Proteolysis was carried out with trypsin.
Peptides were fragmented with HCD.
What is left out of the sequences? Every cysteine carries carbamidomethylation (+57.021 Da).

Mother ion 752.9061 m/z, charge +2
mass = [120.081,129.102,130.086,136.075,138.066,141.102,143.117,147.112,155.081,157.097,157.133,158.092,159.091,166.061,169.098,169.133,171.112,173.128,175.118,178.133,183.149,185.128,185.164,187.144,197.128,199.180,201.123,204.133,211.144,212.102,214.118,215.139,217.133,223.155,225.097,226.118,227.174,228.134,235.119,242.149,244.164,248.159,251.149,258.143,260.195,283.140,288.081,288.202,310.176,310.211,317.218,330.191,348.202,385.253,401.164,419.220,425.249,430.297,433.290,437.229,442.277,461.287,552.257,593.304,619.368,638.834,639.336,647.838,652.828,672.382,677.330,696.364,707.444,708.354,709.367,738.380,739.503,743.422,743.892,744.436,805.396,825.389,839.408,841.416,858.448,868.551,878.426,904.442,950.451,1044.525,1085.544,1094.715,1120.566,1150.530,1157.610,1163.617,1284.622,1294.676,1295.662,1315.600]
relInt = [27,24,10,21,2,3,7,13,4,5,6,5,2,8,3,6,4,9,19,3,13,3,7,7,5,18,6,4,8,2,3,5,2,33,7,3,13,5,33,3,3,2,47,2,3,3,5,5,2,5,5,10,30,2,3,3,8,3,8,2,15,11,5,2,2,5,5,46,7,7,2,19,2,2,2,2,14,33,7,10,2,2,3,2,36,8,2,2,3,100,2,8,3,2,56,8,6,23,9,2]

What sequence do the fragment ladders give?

The precursor appears at m/z 752.9061 with charge 2+; its neutral mass is 1503.798 Da.

y-ion series, C-terminus onward, starting at 19.018 (water plus a proton):
y1 175.118: +156.100 = R
y2 288.202: +113.084 = L/I
y3 385.253: +97.051 = P
y4 442.277: +57.024 = G
y6 672.382: +230.105 = tentatively E + T, or M + V, order unknown
y7 743.422: +71.040 = A
y8 858.448: +115.026 = D
y9 1044.525: +186.077 = W
y10 1157.610: +113.085 = L/I
y11 1294.676: +137.066 = H
Final y -> MH+: 210.13 = tentatively L/I + P, order unknown

For the b series, read from the N-terminus and start from a proton (1.007):
b2 211.144: +210.137 = tentatively L/I + P, order unknown
b3 348.202: +137.058 = H
b4 461.287: +113.085 = L/I
b 1120.566: +659.279 = an unread stretch
Gap from the last b ion to MH+ - H2O: 366.23 = an unread stretch

These steps get as far as <210.137>HLWDA<230.105>GPLR, leaving the gaps open. Each L may be isoleucine.

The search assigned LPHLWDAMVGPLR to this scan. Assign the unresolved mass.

Gap 210.137 -> LP (210.137)
Gap 230.105 -> MV (230.109)
The peptide's calculated mass is 1503.802 Da.

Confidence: very strong
Fragment matches:
175.12 y1
288.20 y2
385.25 y3
442.28 y4
672.38 y6
743.42 y7
858.45 y8
1044.53 y9
1157.61 y10
1294.68 y11
647.84 y11²⁺
696.36 y12²⁺
211.14 b2
348.20 b3
461.29 b4
1120.57 b10
158.09 y1-NH3
425.25 y4-NH3
841.42 y8-NH3
638.83 y11-H2O²⁺
330.19 b3-H2O
183.15 a2
433.29 a4
129.10 internal VG-CO
155.08 internal GP
157.10 internal VG
223.16 internal HL-CO
235.12 internal PH
251.15 internal HL
437.23 internal HLW
552.26 internal HLWD
159.09 immonium W
639.34 y11-H2O²⁺ isotope